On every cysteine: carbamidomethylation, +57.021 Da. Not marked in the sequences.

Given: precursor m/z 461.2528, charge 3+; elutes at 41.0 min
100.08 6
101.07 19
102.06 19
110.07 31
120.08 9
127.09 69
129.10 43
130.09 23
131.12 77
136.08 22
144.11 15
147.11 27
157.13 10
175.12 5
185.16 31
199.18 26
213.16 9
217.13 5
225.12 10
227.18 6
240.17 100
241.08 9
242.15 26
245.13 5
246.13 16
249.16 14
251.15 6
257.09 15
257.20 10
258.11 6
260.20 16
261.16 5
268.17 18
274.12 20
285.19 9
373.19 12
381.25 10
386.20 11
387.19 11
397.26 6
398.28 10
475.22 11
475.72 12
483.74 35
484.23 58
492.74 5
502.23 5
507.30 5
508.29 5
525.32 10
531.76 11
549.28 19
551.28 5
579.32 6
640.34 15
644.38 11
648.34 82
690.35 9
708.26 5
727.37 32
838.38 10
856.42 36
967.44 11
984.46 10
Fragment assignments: 101.07 (immonium Q); 102.06 (immonium E); 110.07 (immonium H); 129.10 (y1-H2O); 130.09 (y1-NH3); 144.11 (a1); 147.11 (y1); 257.20 (a2); 260.20 (y2); 268.17 (b2-NH3); 285.19 (b2); 381.25 (b3-NH3); 397.26 (y3); 398.28 (b3); 483.74 (y8-H2O++); 484.23 (y8-NH3++); 492.74 (y8++); 507.30 (y4-H2O); 508.29 (y4-NH3); 525.32 (y4); 549.28 (y9++); 640.34 (y5); 727.37 (y6); 856.42 (y7); 967.44 (y8-NH3); 984.46 (y8)
Best match: (+43.01)-KLIQESDQHLK, firm, 99%
Mods: carbamylation on the N-terminus | Protein: Transcription elongation regulator 1 (TCERG1, O14776) | Protein positions: 1035-1045 | Protein's organism: Homo sapiens | Neutral mass: 1380.737 Da | Order not shown by the fragments: K1-L2

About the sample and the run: Species of origin: Homo sapiens. Protein digestion was performed with trypsin. The fragmentation method was HCD.